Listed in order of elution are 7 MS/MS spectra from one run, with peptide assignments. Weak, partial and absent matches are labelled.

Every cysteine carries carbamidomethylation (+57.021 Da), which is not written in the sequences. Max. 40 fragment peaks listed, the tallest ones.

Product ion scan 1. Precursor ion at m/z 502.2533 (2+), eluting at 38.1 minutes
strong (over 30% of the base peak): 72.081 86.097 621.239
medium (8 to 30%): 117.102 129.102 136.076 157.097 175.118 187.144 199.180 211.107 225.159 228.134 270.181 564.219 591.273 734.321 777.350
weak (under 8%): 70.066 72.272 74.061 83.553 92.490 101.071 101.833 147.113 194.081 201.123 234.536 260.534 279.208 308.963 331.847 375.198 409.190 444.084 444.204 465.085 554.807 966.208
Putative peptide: GVLLGGCGDR [99%]
Residues the ladder does not order: G1-V2, G6-D9
Explained peaks: 86.097 (Imm-L/I), 72.081 (Imm-V), 621.239 (y6), 129.102 (a2), 270.181 (b3), 175.118 (y1), 157.097 (b2), 734.321 (y7), 228.134 (internal-LGG), 564.219 (y5)

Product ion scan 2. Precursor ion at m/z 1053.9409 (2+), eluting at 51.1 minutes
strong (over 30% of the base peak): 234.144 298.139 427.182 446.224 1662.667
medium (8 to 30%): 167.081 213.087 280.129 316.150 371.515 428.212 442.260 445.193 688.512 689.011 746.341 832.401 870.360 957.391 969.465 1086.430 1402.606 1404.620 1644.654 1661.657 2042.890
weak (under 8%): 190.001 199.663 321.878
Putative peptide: (ac)-ATTEMESGSSDHGTLDPDSK [90%]
Residues the ladder does not order: A1-T3, M5-E6, S7-D11, G13-D16, P17-D18, S19-K20
Explained peaks: 446.224 (y4), 234.144 (y2), 427.182 (b4-18), 1662.667 (b16 isotope), 298.139 (b3-18), 445.193 (b4), 1661.657 (b16), 316.150 (b3), 832.401 (y8), 1402.606 (y14), 213.087 (internal-DP), 969.465 (y9), 428.212 (y4-18)

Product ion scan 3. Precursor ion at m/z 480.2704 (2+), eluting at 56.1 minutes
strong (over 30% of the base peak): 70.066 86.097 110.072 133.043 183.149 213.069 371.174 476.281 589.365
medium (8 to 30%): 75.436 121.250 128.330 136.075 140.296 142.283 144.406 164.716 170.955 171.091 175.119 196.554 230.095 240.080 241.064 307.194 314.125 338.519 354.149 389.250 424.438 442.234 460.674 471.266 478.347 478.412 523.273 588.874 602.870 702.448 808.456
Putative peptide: CPIISITR [98%]
Residues the ladder does not order: C1-P2, I6-T7
Explained peaks: 86.097 (Imm-L/I), 589.365 (y5), 476.281 (y4), 70.066 (Imm-P), 133.043 (a1), 371.174 (b3), 702.448 (y6), 175.119 (y1), 240.080 (b2-18), 389.250 (y3), 471.266 (p-18^2+), 230.095 (a2)

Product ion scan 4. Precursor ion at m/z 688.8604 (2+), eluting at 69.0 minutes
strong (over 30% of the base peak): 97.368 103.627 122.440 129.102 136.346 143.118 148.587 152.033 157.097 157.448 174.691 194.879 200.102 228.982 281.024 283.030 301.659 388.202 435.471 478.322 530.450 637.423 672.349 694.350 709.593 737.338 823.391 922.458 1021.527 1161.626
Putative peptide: GVAQVVEYNEIR [90%]
Residues the ladder does not order: G1-V2, A3-Q4, Y8-R12
Explained peaks: 922.458 (y7), 1021.527 (y8), 129.102 (a2), 694.350 (y5), 823.391 (y6), 157.097 (b2)

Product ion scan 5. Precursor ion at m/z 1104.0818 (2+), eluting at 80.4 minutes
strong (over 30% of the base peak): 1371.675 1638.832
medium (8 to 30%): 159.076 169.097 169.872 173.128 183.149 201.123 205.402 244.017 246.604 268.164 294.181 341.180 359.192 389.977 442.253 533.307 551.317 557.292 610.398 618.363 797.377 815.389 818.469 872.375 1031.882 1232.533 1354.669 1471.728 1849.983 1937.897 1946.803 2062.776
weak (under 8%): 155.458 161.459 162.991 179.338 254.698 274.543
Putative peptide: TVGTPIPAVPGSTNTGTVPTPDK [60%]
Explained peaks: 1371.675 (y14), 1638.832 (y17), 359.192 (b4), 169.097 (internal-PA), 173.128 (a2), 268.164 (internal-PAV), 557.292 (y5), 818.469 (b9-18), 551.317 (b6-18), 201.123 (b2), 341.180 (b4-18), 159.076 (internal-GT)

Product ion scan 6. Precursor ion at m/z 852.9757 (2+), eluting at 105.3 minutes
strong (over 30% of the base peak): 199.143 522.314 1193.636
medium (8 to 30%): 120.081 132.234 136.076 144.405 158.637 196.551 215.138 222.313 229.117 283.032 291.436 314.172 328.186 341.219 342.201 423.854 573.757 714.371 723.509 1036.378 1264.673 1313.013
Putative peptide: VVEIAPAFQLDPHLR [90%]
Residues the ladder does not order: P6-D11, P12-R15
Explained peaks: 522.314 (y4), 1193.636 (y10), 199.143 (b2), 328.186 (b3), 1264.673 (y11), 120.081 (Imm-F), 229.117 (internal-VE), 342.201 (internal-VEI), 314.172 (internal-EIA)

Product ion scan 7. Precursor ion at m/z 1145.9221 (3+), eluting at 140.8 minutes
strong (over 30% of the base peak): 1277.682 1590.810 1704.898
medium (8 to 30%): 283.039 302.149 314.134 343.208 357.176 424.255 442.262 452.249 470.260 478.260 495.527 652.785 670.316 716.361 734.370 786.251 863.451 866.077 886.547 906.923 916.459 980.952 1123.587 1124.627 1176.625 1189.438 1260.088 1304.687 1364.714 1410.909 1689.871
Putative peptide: ELNIYTPVPSSAQAQFVPESPGFIQSGITTTR [90%]
Residues the ladder does not order: E1-N3, Y5-T6, P7-F16, P18-E19, P21-I24, Q25-I28, T29-R32
Explained peaks: 1590.810 (y15), 1277.682 (y12), 357.176 (b3), 1364.714 (y13), 470.260 (b4), 442.262 (a4), 1689.871 (y16), 478.260 (y4), 863.451 (y8), 716.361 (b6-18), 734.370 (b6), 314.134 (internal-PES), 302.149 (internal-PGF), 452.249 (b4-18)

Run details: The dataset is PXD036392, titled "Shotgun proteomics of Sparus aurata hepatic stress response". The material is from Sparus aurata. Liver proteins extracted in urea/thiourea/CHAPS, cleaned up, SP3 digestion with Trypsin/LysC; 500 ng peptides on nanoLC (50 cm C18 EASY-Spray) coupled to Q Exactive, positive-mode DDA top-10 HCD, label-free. Sample details: material: liver; trial: net handling; time: 45 days. enzyme=trypsin. The measurements were made on Q Exactive.